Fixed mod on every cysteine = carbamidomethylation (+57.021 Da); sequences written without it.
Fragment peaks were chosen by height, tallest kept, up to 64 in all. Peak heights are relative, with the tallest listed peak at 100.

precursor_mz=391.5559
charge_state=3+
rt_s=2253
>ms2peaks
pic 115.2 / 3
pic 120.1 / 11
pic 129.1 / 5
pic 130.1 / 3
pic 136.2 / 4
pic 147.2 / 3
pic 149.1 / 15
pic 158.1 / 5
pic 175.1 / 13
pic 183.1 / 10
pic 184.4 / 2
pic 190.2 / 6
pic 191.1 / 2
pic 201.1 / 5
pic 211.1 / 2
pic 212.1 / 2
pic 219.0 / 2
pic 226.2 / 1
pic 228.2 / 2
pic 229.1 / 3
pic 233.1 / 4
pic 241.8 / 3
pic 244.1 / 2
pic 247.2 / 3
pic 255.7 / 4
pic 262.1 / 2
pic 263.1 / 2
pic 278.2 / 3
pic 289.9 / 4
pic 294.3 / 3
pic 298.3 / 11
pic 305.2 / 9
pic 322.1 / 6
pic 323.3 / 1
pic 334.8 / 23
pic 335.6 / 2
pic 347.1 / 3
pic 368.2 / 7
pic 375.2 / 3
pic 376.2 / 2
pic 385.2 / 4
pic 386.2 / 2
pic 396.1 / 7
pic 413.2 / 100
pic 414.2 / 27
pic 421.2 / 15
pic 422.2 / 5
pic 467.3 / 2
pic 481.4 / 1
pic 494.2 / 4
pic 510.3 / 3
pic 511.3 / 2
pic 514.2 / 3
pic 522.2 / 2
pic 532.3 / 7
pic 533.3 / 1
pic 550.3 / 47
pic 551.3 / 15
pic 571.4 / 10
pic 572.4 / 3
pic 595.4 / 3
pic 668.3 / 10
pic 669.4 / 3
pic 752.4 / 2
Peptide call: ARANPIEVFR 0.99
Formula: C52H85N17O14; Intensity explained: 55%; Bonds covered: 7 of 9; Protein: Small ribosomal subunit protein uS7 (rpsG, A9W4P7); Neutral mass: 1171.646 Da
Identified fragments: y1+ (175.1) | y2+ (322.1) | y3+ (421.2) | y4+ (550.3) | b2+ (228.2) | b4+ (413.2) | b5+ (510.3) | b5++ (255.7) | y1-NH3+ (158.1) | y2-NH3+ (305.2) | y4-H2O+ (532.3) | b4-NH3+ (396.1) | imm(F) (120.1) | b4+ 13C (414.2) | y3+ 13C (422.2) | y4-H2O+ 13C (533.3)

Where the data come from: The material is from Methylorubrum extorquens PA1. Conditions of this sample: strain: PA1; material: bacterial cells. Enzyme: trypsin. Which instrument and fragmentation? Orbitrap Fusion and HCD. Fragment masses are of low resolution, good to about 0.5 m/z.